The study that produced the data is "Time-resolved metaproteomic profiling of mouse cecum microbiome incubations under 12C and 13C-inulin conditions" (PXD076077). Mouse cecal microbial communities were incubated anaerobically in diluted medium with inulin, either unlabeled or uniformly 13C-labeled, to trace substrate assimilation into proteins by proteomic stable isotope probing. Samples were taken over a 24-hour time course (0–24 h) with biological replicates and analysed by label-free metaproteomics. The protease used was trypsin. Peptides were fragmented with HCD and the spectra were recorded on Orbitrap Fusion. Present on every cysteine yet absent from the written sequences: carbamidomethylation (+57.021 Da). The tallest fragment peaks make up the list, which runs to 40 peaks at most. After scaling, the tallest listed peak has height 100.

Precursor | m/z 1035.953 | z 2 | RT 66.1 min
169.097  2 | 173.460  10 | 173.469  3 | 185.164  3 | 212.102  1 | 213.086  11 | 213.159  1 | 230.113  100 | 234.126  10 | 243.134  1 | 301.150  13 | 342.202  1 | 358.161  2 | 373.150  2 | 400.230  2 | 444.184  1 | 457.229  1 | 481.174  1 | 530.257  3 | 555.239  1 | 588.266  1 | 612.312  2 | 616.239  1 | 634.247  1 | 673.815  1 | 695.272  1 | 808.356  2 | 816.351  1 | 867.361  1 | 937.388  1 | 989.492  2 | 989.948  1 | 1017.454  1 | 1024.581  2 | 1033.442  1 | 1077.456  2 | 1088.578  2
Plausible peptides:
* VLEDMGYETGLGDEGGFAPN (90%)
Modified residues: none | Formula: C89H131N21O34S | Monoisotopic mass: 2069.8888 Da | Measured neutral mass: 2069.891 Da | Stretches of unproven order: V1-L2, G6-Y7, T9-F17, P19-N20
Peaks accounted for:
169.097 → internal-AP
185.164 → a2
212.102 → y2-H2O
213.086 → y2-NH3
213.159 → b2
230.113 → y2
243.134 → internal-LE
301.150 → y3
342.202 → b3
358.161 → internal-LED
457.229 → b4
481.174 → internal-MGYE
588.266 → b5
808.356 → b7
937.388 → b8
1077.456 → b10-H2O